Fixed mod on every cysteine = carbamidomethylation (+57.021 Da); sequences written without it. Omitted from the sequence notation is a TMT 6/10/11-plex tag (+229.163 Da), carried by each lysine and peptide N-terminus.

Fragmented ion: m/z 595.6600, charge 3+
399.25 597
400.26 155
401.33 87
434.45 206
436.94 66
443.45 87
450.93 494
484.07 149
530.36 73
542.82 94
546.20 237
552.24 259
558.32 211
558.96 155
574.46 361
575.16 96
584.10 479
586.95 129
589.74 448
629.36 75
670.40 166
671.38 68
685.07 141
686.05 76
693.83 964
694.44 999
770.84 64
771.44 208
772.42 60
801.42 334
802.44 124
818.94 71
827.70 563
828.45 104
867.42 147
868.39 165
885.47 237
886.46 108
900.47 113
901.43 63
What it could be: {"QATVGDVNTDRPGLL": 0.99}
PTMs: only the fixed ones | Elemental formula: C73[13C]4H130N21[15N]O26 | Error: -2.8 ppm | Intensity explained: 60% | Bond coverage: 9 of 14
Peaks accounted for:
y4: 399.25
y4 isotope: 400.26
y8^2: 443.45
b7^2: 450.93
b3: 530.36
b9^2: 558.32
parent-18^3: 589.74
b4: 629.36
y6: 670.40
y6 isotope: 671.38
b11-18^2: 685.07
b11^2: 693.83
b13^2: 770.84
y7: 771.44
y7 isotope: 772.42
b6: 801.42
b6 isotope: 802.44
b14^2: 827.70
y8-18: 867.42
y8: 885.47
y8 isotope: 886.46
b7: 900.47
b7 isotope: 901.43

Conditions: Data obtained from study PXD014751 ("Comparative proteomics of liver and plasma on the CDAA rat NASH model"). The sample was obtained from Rattus norvegicus. The sample: strain: Han Wistar (RjHan:WI); time: 12 weeks on diet; diet: CDAA and CSAA animals mixed in one TMT plex. Digest: trypsin. The mass spectrometer used was Orbitrap Fusion Lumos, with CID as the fragmentation method. Fragment tolerance: 0.5 m/z.